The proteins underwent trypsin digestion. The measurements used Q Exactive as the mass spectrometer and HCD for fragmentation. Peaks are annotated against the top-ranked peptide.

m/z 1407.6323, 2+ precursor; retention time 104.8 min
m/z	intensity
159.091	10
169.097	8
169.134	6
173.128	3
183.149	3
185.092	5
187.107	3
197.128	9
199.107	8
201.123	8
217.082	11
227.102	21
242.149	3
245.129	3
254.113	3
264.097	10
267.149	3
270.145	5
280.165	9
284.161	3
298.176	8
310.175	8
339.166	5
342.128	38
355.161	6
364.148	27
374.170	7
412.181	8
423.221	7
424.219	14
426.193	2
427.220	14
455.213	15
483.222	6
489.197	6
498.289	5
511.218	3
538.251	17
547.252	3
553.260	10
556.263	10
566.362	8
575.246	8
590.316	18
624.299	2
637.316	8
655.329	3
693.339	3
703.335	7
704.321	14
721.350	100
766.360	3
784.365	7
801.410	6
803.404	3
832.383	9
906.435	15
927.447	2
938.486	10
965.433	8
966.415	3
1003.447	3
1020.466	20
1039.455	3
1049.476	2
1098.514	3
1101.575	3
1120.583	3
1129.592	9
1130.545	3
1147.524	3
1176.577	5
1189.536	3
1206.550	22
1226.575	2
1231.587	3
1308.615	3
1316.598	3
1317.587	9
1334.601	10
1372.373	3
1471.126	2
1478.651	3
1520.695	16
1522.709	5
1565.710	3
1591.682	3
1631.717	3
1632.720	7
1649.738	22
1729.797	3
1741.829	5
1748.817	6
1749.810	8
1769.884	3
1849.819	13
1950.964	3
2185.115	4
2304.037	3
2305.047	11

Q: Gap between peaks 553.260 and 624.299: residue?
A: The interval measures 71.039 and matches alanine (A), residue mass 71.037.

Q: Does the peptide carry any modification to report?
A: No.

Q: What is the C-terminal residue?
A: Lysine (K).

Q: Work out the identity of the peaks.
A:
310.175: y2 +YK
424.219: y3 +N
553.260: y4 +E
624.299: y5 +A
721.350: y6 +P
906.435: y8 +GQ
1020.466: y9 +N
1206.550: y10 +W
1334.601: y11 +Q
1520.695: y12 +W
1649.738: y13 +E
1748.817: y14 +V
1849.819: y15 +T
2304.037: y19
217.082: b2 +TD
364.148: b3 +F
511.218: b4 +F
965.433: b8
703.335: y6-18
704.321: y6-17
832.383: y7-17
1003.447: y9-17
1189.536: y10-17
1316.598: y11-18
1317.587: y11-17
1631.717: y13-18
1632.720: y13-17
1147.524: b10-18
1591.682: b13-17
483.222: a4
169.097: internal-PA
173.128: internal-TV-28
199.107: internal-PE-28
201.123: internal-TV
227.102: internal-PE
245.129: internal-FP
342.128: internal-PED
374.170: internal-FPE
412.181: internal-PAEN
455.213: internal-PEDI
489.197: internal-FPED
556.263: internal-PEDIT
575.246: internal-PAENY
655.329: internal-PEDITV
159.091: Imm-W
1749.810: y14 isotope

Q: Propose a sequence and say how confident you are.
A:
#1 TDFFPEDITVEWQWNGQPAENYK: 0.99

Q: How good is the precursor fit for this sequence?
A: Compared with the calculated m/z (1407.6377), the error amounts to -3.9 ppm.

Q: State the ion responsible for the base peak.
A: The signal at m/z 721.350 is annotated y6: the last 6 residues (PAENYK), charge 1+.

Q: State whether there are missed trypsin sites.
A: The peptide contains none.

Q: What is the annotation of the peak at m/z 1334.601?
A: The ion y11 gives the peak at m/z 1334.601; it corresponds to the last 11 residues (QWNGQPAENYK), charge 1+.